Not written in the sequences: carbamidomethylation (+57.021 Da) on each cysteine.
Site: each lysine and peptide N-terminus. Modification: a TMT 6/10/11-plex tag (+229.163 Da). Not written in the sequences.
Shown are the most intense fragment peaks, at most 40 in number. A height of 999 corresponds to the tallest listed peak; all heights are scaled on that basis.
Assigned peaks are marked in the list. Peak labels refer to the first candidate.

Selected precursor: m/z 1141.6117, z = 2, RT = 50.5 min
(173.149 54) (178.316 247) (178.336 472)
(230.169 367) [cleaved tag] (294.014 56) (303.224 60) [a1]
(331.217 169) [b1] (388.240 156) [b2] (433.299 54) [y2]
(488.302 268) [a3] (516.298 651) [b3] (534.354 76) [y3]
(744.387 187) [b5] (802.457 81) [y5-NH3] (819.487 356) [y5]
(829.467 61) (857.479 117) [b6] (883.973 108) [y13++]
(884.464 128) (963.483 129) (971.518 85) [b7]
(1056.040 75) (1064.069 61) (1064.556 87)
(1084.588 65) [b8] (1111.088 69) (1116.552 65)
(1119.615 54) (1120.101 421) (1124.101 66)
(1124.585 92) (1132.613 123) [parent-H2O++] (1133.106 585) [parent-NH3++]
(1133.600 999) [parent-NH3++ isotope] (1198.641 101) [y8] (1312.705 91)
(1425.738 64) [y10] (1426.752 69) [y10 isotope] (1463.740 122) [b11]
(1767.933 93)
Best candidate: TGQPMINLYTDRETGK [near certain, 99%]
Molecular formula: C93[13C]8H166N24[15N]2O31S
Monoisotopic mass: 2281.2142 Da
Mass error: -2.3 ppm

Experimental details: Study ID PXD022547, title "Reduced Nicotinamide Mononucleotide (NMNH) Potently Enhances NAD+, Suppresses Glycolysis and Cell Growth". The sample was prepared from Homo sapiens. Sample details: material: cultured cells. Proteins were proteolysed with trypsin. The spectra come from Orbitrap Fusion Lumos, and fragmentation was by HCD.